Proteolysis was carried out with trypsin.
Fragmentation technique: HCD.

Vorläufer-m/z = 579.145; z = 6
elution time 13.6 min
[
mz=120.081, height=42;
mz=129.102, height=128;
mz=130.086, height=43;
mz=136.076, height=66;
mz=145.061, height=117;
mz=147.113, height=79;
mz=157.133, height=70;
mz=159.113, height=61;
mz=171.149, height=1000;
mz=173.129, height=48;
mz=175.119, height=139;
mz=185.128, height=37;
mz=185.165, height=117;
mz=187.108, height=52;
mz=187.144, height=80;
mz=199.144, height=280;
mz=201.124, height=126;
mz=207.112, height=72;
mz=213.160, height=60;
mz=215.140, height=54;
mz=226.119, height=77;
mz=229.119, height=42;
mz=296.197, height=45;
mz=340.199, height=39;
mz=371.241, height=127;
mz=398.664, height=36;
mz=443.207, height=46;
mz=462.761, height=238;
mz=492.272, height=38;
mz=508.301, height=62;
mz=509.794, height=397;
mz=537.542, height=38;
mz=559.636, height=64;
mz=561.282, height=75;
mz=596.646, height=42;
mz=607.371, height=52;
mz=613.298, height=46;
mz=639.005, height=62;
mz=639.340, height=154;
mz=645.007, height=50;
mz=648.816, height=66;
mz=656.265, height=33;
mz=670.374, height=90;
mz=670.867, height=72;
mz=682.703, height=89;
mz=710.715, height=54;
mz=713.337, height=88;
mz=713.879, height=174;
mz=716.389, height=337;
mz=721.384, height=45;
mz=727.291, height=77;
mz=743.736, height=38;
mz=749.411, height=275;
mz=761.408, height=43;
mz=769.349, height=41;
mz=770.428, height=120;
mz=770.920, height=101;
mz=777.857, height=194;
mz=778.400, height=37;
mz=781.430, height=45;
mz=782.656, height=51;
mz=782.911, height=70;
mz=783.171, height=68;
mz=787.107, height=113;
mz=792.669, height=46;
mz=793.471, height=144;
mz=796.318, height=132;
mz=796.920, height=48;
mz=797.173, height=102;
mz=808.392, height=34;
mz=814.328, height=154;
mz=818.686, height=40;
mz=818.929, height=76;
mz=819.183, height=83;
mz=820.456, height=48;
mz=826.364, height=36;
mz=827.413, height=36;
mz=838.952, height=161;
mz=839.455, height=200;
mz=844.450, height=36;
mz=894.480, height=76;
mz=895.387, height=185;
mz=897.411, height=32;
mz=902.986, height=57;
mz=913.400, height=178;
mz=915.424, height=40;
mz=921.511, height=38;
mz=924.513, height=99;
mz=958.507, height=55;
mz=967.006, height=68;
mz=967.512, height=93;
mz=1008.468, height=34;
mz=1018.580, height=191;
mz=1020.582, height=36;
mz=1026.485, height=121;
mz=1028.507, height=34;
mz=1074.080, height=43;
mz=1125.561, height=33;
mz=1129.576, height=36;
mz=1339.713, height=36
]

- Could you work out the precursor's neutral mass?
  It is 3468.826 Da, since (m/z − 1.00728) × 6 gives that value.

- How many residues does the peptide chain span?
  Its length is 33 residues.

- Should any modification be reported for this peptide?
  No modifications to list.

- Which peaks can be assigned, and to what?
  171.149 [a2], 509.794 [y9^2+], 716.389 [y19^3+], 199.144 [b2], 749.411 [y20^3+], 839.455 [y15^2+ M+1], 1018.580 [y9], 713.879 [y13^2+], 838.952 [y15^2+], 793.471 [y7], 175.119 [y1], 371.241 [y3], 201.124 [internal VT], 770.428 [y14^2+], 145.061 [internal SG], 185.165 [internal VL-28], 787.107 [y21^3+], 967.512 [y17^2+ M+1], 670.374 [y12^2+], 682.703 [y18^3+], 187.144 [internal TI-28], 226.119 [internal PQ], 894.480 [y16-17^2+], 967.006 [y17^2+], 559.636 [y15^3+], 508.301 [y4], 159.113 [internal VS-28], 213.160 [internal VL], 902.986 [y16^2+], 958.507 [y17-17^2+], 215.140 [internal TI], 187.108 [internal VS], 607.371 [y5], 645.007 [y17^3+], 173.129 [internal VT-28], 1074.080 [y19^2+], 761.408 [y14-18^2+], 340.199 [y9^3+], 1339.713 [y12]

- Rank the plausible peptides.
  VVSGSGTHEASVLVTIQQHLSPSHPQSVVHPVR, probability 99%

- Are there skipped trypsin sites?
  No site was missed.

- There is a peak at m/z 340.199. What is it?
  That peak, m/z 340.199, is y9^3+: the last 9 residues (PQSVVHPVR), charge 3+.

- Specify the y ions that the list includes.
  y1, y3, y4, y5, y7, y9, y12, y13, y14, y15, y16, y17, y18, y19, y20 and y21.

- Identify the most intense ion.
  At m/z 171.149 the ion is a2, which denotes the first 2 residues (VV), charge 1+, minus CO.